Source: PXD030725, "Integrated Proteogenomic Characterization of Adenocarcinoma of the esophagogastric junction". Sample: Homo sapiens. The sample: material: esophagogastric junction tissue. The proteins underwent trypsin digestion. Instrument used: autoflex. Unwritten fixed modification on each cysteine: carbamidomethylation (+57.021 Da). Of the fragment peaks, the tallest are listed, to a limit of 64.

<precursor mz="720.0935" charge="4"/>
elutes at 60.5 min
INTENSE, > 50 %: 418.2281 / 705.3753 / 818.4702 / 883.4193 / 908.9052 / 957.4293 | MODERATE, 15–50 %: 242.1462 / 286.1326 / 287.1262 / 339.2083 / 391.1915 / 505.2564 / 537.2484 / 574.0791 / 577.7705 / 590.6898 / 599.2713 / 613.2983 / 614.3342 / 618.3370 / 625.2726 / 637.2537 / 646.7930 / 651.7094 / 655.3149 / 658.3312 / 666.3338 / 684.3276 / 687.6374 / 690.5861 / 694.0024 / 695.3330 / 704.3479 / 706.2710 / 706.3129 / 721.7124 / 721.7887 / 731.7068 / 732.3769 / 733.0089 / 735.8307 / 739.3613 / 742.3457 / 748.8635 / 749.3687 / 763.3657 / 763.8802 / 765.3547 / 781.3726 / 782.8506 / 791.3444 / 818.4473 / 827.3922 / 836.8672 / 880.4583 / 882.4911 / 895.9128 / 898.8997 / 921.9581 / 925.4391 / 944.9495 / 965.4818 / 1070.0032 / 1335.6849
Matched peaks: y4 418.2281, y6 618.3370, y7 705.3753, y8 818.4702, y9 965.4818, y18-NH3(2+) 944.9495
Call: CELAFLHTSHCLASGEVM[Oxidation]ISSLGDVK, possible, 60%
Measured neutral mass: 2876.345 Da